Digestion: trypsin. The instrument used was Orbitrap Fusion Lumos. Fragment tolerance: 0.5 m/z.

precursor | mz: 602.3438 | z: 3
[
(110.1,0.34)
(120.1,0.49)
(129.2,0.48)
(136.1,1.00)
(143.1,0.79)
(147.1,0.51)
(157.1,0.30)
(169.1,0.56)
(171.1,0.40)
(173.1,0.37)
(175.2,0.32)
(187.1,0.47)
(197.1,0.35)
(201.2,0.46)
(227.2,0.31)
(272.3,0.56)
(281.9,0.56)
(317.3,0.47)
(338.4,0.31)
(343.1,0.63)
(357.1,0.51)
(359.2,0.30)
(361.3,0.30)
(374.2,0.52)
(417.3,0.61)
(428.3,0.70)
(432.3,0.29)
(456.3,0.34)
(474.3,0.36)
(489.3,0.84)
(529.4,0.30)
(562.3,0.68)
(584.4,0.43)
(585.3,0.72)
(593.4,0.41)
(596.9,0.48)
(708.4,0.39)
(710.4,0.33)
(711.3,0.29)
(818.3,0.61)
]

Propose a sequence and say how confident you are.
PVDLHITGLEQLGATIK
Conf.: 99%

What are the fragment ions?
110.1 Imm-H | 147.1 y1 | 169.1 a2 | 197.1 b2 | 281.9 b5^2 | 338.4 b6^2 | 361.3 y3 | 417.3 b8^2 | 432.3 y4 | 489.3 y5 | 562.3 b5

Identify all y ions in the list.
y1, y3, y4 and y5.